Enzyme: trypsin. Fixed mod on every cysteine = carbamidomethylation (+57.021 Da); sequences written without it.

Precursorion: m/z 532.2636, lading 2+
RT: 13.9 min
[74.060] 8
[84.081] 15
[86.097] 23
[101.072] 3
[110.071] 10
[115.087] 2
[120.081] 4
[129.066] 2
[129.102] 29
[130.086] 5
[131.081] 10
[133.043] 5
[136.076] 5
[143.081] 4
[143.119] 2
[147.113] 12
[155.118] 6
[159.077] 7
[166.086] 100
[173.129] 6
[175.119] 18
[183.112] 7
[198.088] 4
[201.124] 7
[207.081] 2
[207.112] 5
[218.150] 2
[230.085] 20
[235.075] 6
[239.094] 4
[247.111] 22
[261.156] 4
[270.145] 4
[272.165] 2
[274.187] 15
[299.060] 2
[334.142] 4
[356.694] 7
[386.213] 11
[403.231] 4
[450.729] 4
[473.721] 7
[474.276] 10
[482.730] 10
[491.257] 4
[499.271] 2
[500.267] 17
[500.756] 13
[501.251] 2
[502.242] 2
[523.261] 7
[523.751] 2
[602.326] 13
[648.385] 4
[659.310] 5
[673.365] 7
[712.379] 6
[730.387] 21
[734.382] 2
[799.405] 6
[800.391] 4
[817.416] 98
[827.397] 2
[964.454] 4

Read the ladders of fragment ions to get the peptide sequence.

The precursor m/z of 532.2636 at charge 2+ translates to a neutral mass of 1062.513 Da.

The y ladder begins at 19.018 (water plus a proton) and is read from the C-terminus:
y1 175.119: +156.101 = R
y2 274.187: +99.068 = V
y3 403.231: +129.044 = E
y5 602.326: +199.095 = a gap that could be A + Q
y6 673.365: +71.039 = A
y7 730.387: +57.022 = G
y8 817.416: +87.029 = S
y9 964.454: +147.038 = M(+15.99)
Last y ion to whole peptide (MH+): 99.07 = V

b series, N-terminal residue first, counted from a proton (1.007):
b2 247.111: +246.104 = a gap that could be M(+15.99) + V
b3 334.142: +87.031 = S

Result: VM(ox)SGA<gap 199.095>EVR, incomplete where a mass is shown.

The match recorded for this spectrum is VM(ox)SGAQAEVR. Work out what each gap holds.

- QA: calculated 199.096, observed 199.095
The peptide's calculated mass is 1062.513 Da.

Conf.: high, 99%
Marked peaks:
| m/z | ion |
|---|---|
| 101.072 | immonium Q |
| 129.066 | GA internal |
| 175.119 | y1 |
| 183.112 | b2-CH4SO |
| 207.081 | M(ox)S-CO internal |
| 235.075 | M(ox)S internal |
| 247.111 | b2 |
| 270.145 | b3-CH4SO |
| 274.187 | y2 |
| 334.142 | b3 |
| 356.694 | y7-H2O^2+ |
| 403.231 | y3 |
| 450.729 | y9-CH4SO^2+ |
| 473.721 | y9-H2O^2+ |
| 482.730 | y9^2+ |
| 500.267 | precursor-CH4SO^2+ |
| 523.261 | precursor-H2O^2+ |
| 523.751 | precursor-NH3^2+ |
| 602.326 | y5 |
| 673.365 | y6 |
| 712.379 | y7-H2O |
| 730.387 | y7 |
| 799.405 | y8-H2O |
| 800.391 | y8-NH3 |
| 817.416 | y8 |
| 964.454 | y9 |